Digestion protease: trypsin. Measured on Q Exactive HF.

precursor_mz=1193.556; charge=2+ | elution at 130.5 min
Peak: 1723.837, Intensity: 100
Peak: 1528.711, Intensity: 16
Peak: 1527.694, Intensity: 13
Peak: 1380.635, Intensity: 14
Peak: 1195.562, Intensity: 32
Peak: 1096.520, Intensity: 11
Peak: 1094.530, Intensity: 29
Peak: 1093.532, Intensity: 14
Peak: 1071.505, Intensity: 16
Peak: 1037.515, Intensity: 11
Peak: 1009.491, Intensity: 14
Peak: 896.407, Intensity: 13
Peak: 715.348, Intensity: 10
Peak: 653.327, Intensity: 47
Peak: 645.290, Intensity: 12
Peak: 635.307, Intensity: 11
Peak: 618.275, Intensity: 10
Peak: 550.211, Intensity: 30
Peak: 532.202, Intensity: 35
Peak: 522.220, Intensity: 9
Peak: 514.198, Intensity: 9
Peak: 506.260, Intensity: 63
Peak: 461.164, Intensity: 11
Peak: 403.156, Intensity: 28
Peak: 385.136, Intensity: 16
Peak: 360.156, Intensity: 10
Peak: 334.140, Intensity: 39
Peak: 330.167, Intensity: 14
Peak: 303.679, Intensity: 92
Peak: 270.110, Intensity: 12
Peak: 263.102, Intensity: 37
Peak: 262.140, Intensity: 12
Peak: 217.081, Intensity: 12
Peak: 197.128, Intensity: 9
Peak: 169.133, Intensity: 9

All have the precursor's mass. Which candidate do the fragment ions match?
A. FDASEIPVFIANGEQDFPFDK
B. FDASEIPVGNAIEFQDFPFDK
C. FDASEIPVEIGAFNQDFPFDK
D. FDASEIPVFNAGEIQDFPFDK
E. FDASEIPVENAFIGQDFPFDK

Option D.

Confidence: strong
Peak annotations:
y2 +DK: 262.140
y4 +PF: 506.260
y5 +F: 653.327
y7 +QD: 896.407
y8 +I: 1009.491
y10 +GE: 1195.562
y12 +NA: 1380.635
y13 +F: 1527.694
y15 +PV: 1723.837
b2 +FD: 263.102
b3 +A: 334.140
b5 +SE: 550.211
y5-H2O: 635.307
b4-H2O: 403.156
b5-H2O: 532.202
b6-H2O: 645.290
a5: 522.220
PV-CO internal: 169.133
PV internal: 197.128
SE internal: 217.081
SEI internal: 330.167
DFP internal: 360.156